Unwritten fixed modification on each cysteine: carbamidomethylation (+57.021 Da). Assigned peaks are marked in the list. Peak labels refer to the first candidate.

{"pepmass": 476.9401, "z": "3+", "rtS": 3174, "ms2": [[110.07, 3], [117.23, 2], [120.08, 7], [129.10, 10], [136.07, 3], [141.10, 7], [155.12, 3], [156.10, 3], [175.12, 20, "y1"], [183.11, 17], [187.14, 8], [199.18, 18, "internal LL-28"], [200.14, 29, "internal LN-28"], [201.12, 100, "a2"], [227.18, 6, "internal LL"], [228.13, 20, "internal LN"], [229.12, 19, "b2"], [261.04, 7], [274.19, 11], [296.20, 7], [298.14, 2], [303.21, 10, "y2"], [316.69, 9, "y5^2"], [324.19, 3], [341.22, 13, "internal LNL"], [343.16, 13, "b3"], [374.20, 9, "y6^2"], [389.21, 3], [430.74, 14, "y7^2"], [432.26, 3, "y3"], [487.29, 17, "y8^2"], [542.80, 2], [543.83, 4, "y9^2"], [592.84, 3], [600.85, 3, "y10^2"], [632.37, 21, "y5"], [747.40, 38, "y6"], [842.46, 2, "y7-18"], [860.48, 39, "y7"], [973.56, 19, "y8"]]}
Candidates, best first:
1. DLNLLLDSLEKR	very high, 99%
PTMs: none
Formula: C62H109N17O21
Precursor mass error: +0.1 ppm
Explained intensity: 81%
Backbone bonds with an ion: 9 of 11
Taxon: Toxoplasma gondii
Neutral mass: 1427.798 Da
Stretches of unproven order: D1-L2, S8-L9

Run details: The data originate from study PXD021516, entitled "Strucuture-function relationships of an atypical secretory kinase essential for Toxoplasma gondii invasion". Biological source: Toxoplasma gondii GT1. Toxoplasma gondii tachyzoites with the rhoptry kinase RON13 knocked down were compared with parental parasites. RON4 was immunoprecipitated and analysed by mass spectrometry to study the RON complex. The study aims to show how RON13 affects phosphorylation and invasion. RON4 immunoprecipitate run into SDS-PAGE gel, in-gel trypsin digestion, nanoLC (Easy nLC 1000, C18) on Q Exactive Plus Orbitrap. Digestion: trypsin. Note that the instrument was Q Exactive Plus.